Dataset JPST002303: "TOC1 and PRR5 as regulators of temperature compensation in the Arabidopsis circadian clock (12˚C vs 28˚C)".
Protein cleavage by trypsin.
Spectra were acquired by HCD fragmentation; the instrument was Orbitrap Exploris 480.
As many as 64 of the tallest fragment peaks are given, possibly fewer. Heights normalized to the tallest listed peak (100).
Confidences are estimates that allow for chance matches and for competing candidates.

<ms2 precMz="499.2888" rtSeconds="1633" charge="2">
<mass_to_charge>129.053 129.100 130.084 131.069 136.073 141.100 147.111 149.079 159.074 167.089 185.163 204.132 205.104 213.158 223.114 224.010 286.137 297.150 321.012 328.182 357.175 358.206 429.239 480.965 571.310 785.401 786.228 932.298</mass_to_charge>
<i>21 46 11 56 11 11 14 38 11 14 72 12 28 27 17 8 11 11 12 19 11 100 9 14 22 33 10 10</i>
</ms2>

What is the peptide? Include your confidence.
IVDVAAAPGGK (secure)

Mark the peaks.
- 147.111: y1
- 204.132: y2
- 358.206: y4
- 429.239: y5
- 571.310: y7
- 785.401: y9
- 213.158: b2
- 328.182: b3
- 129.100: y1-H2O
- 130.084: y1-NH3
- 185.163: a2
- 286.137: internal DVA
- 297.150: internal AAPG
- 357.175: internal DVAA

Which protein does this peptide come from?
25S rRNA (cytosine-C(5))-methyltransferase NOP2A (NOP2A, Q9FG73), residues 363 to 373; the same sequence is also encoded elsewhere (other genes: 2).

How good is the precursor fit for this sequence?
The calculated m/z comes out at 499.2875, for an error of +2.7 ppm.

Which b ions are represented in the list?
b2 and b3.